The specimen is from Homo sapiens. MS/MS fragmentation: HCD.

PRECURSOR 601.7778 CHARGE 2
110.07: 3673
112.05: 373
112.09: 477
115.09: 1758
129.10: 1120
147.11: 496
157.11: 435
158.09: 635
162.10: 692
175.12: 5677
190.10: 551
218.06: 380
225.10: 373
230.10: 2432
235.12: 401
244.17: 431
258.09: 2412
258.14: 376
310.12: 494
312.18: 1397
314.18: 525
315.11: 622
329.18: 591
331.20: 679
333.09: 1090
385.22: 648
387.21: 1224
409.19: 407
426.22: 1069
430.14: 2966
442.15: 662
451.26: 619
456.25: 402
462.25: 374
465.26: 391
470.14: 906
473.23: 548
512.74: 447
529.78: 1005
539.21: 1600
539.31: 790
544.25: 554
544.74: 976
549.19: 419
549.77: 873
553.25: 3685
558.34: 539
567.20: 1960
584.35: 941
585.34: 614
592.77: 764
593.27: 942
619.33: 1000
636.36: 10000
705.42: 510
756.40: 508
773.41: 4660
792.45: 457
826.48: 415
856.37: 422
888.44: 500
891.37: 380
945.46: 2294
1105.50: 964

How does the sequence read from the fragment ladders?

The 2+ precursor at m/z 601.7778 corresponds to a neutral mass of 1201.541 Da.

y series, C-terminal end first, starting from the mass of water plus a proton (19.018):
y1 175.12: +156.10 = R
y2 312.18: +137.06 = H
y3 426.22: +114.04 = N
y4 539.31: +113.09 = L/I
y5 636.36: +97.05 = P
y6 773.41: +137.05 = H
y7 888.44: +115.03 = D
y8 945.46: +57.02 = G
y9 1105.50: +160.04 = C(+57.02)
MH+ exceeds the last y ion by 97.05, corresponding to P

Take a proton (1.007) as the start and read the b series from the N-terminus:
b2 258.09: +257.08 = a gap that fits C(+57.02) + P, or E + Q (order open)
b3 315.11: +57.02 = G
b4 430.14: +115.03 = D
b5 567.20: +137.06 = H
b? 891.37: +324.17 = an unresolved gap
Final b -> MH+ less water: 293.17 = a gap that fits H + R (order open)

The sequence assigned to this spectrum is PC(cam)GDHPLNHR, and its computed mass is 1201.541 Da. Caveat: nothing in these steps tells L from I.

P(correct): 0.99
Annotated peaks: {"175.12": "y(1)", "312.18": "y(2)", "426.22": "y(3)", "539.31": "y(4)", "636.36": "y(5)", "773.41": "y(6)", "387.21": "y(6)^2", "888.44": "y(7)", "945.46": "y(8)", "473.23": "y(8)^2", "1105.50": "y(9)", "553.25": "y(9)^2", "258.09": "b(2)", "315.11": "b(3)", "430.14": "b(4)", "567.20": "b(5)", "891.37": "b(8)", "157.11": "y(1)-18", "158.09": "y(1)-17", "409.19": "y(3)-17", "619.33": "y(5)-17", "756.40": "y(6)-17", "544.25": "y(9)-18^2", "544.74": "y(9)-17^2", "549.19": "b(5)-18", "230.10": "a(2)", "539.21": "a(5)", "592.77": "p-18^2", "593.27": "p-17^2", "218.06": "int. C(cam)G", "235.12": "int. HP", "310.12": "int. GDH", "333.09": "int. C(cam)GD", "462.25": "int. HPLN", "470.14": "int. C(cam)GDH", "110.07": "Imm-H", "112.09": "Imm-R-17"}